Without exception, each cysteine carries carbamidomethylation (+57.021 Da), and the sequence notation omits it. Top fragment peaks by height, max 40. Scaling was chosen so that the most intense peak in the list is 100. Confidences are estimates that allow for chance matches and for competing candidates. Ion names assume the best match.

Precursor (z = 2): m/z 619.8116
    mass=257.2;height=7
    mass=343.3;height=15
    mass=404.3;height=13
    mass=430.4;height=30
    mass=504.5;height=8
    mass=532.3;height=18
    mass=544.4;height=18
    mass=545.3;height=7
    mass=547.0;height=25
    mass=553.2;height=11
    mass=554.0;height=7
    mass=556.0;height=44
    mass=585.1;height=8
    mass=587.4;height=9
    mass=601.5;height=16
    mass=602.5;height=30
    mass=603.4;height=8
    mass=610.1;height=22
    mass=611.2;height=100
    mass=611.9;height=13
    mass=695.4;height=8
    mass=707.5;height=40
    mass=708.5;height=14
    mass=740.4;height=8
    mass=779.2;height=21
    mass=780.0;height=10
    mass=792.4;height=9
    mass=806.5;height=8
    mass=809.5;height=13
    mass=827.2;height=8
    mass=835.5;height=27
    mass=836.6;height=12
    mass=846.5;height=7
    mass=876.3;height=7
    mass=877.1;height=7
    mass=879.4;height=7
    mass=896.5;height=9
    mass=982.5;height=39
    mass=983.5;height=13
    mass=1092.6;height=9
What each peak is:
343.3: y3 +PVK
430.4: y4 +S
544.4: y5 +N
707.5: y6 +Y
835.5: y7 +Q
982.5: y8 +F
556.0: y9^2+ +Q
257.2: b3 +GAQ
404.3: b4 +F
532.3: b5 +Q
695.4: b6 +Y
809.5: b7 +N
896.5: b8 +S
1092.6: b10 +PV
792.4: b7-NH3
879.4: b8-NH3
611.2: p-H2O^2+
545.3: y5 isotope
708.5: y6 isotope
836.6: y7 isotope
983.5: y8 isotope
Best hit: GAQFQYNSPVK - 99%
PTMs: none
Molecular formula: C56H83N15O17
Error: -0.4 ppm
Matched intensity: 66%

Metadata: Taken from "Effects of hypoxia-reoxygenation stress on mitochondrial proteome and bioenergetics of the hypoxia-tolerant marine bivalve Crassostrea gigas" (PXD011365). The sample was prepared from Magallana gigas. The sample: material: gill mitochondria; extract: phosphoprotein-enriched mitochondrial proteins. The protease used was trypsin. Expect fragment mass errors of up to 0.5 m/z.